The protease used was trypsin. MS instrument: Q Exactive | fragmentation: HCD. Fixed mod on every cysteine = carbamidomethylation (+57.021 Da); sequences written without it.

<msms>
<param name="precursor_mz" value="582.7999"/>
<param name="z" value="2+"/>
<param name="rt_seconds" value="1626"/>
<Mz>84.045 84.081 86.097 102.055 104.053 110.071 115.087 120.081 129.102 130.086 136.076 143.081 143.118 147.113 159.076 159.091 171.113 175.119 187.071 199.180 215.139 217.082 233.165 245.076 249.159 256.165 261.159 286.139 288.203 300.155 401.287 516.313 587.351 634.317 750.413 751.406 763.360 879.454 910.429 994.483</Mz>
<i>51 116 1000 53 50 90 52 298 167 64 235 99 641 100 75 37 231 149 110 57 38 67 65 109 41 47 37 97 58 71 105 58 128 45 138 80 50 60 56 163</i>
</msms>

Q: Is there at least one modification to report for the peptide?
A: No, none to report.

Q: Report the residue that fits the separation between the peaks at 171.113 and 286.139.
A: Spacing 115.026 -> aspartate (D), residue mass 115.027.

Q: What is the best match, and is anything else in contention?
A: AVDEYADLLR
Match confidence: confident

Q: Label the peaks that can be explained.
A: 175.119 y(1) | 288.203 y(2) | 401.287 y(3) | 516.313 y(4) | 587.351 y(5) | 750.413 y(6) | 879.454 y(7) | 994.483 y(8) | 171.113 b(2) | 286.139 b(3) | 143.118 a(2) | 159.076 int AD-CO | 187.071 int AD | 217.082 int DE-CO | 245.076 int DE | 300.155 int ADL | 84.045 immonium E-H2O | 86.097 immonium L/I | 102.055 immonium E | 136.076 immonium Y

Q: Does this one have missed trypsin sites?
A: No missed cleavages.

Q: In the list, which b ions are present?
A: b2 and b3.